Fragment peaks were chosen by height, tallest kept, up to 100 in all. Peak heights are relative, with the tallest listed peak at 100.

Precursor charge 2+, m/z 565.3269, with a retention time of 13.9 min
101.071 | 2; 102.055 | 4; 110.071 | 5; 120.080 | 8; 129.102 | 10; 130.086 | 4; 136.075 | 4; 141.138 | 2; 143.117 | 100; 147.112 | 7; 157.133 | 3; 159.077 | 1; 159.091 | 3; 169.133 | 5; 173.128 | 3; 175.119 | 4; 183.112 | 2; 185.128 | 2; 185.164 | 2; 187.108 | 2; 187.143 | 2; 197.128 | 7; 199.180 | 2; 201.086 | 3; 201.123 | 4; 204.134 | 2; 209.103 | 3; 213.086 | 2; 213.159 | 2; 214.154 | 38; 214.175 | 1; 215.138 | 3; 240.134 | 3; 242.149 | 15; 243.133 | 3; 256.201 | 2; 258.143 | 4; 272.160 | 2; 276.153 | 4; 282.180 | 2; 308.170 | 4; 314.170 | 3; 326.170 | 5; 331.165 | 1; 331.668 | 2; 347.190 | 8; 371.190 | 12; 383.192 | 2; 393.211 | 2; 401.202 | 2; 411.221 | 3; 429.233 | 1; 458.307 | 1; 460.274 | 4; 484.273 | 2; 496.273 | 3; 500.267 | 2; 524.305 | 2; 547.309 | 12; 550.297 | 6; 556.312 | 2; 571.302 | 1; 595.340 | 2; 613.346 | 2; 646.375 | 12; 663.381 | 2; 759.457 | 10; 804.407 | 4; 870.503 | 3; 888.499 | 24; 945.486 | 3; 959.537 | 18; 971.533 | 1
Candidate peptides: {"[Carbamidomethyl]-IAEIVSLAEK": "85%", "none of these": "15%"}
PTMs: carbamidomethylation on the N-terminus
Elemental formula: C50H88N12O17
Calculated monoisotopic mass: 1128.6390 Da
Mass error: +0.2 ppm
Matched intensity: 74%
Bonds covered: 9 of 9
Protein match: Succinate--CoA ligase [ADP-forming] subunit beta, mitochondrial (scsC, Q55AI5)
Position in protein: 425-434
Taxon: Dictyostelium discoideum
Observed mass: 1128.639 Da
Order taken from the database: none
Fragment ions:
ion	m/z
imm. E	102.055
y1-H2O	129.102
y1-NH3	130.086
a1	143.117
y1	147.112
LA-CO internal	157.133
SL-CO internal	173.128
SL-H2O internal	183.112
LA internal	185.128
IV-CO internal	185.164
VS internal	187.108
AE internal	201.086
SL internal	201.123
IV internal	213.159
a2	214.154
EI-CO internal	215.138
b2	242.149
EI internal	243.133
y2-H2O	258.143
SLA internal	272.160
y2	276.153
AEI internal	314.170
y3	347.190
b3	371.190
SLAE internal	401.202
EIVS internal	429.233
y4	460.274
b4	484.273
y5	547.309
y6	646.375
y7	759.457
y8	888.499
y9	959.537

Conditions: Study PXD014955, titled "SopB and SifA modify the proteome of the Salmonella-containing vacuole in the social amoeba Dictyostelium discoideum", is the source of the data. The study's record names Dictyostelium discoideum and Salmonella enterica subsp. enterica serovar Typhimurium str. 14028S. Sample conditions: fraction: gel slice 6. Proteolysis was carried out with trypsin. Instrument: Q Exactive (fragmentation by HCD).